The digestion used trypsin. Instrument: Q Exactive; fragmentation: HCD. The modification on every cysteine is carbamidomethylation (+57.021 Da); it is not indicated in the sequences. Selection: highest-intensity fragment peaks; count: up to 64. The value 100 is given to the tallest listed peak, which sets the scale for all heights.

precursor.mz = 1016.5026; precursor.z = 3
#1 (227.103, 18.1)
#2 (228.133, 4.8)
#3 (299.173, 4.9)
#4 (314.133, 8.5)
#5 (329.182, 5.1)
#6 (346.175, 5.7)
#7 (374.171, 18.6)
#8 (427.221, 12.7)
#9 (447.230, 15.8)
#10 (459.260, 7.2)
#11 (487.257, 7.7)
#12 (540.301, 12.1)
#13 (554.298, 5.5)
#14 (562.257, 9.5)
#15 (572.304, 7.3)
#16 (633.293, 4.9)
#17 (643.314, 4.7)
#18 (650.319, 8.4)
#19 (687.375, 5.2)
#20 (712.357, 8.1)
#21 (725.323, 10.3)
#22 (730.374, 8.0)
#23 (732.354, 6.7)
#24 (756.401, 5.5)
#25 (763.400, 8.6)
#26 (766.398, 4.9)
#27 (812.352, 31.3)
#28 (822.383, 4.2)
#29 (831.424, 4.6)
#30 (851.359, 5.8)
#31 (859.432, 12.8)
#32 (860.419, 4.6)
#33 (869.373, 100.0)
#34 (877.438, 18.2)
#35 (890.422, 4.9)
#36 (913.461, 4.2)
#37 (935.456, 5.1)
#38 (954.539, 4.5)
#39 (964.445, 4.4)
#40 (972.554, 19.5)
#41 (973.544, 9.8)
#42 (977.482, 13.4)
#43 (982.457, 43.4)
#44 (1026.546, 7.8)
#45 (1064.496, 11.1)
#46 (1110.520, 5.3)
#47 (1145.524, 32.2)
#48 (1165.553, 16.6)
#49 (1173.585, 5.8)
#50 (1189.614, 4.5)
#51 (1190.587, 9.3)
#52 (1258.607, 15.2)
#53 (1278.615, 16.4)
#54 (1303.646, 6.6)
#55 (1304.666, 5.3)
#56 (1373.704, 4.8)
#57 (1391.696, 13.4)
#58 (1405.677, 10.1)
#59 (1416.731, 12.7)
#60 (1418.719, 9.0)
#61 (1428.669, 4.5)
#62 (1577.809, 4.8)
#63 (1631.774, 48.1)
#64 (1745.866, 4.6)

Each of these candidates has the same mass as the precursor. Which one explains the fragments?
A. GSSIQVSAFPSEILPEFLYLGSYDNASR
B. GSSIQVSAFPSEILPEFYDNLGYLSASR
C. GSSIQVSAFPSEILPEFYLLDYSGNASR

Candidate A: GSSIQVSAFPSEILPEFLYLGSYDNASR. Matches (b and y ions) = 15 for A, 9 for B and 12 for C.

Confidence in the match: 99%
Marked peaks:
y8: 869.37
y14: 1631.77
y9: 982.46
y10: 1145.52
y7: 812.35
PEF internal: 374.17
b9: 877.44
PE internal: 227.10
y4: 447.23
y11: 1258.61
b9-H2O: 859.43
PSEI internal: 427.22
b14: 1416.73
PSEIL internal: 540.30
y6: 725.32
y12: 1405.68
y5: 562.26
PEFLYL internal: 763.40
PSE internal: 314.13
PEFLY internal: 650.32
b8-H2O: 712.36
b8: 730.37
LPEF internal: 487.26
b6: 572.30
b13: 1303.65
y8-H2O: 851.36
b6-H2O: 554.30
SIQ internal: 329.18
QV internal: 228.13
b9-NH3: 860.42
y9-H2O: 964.45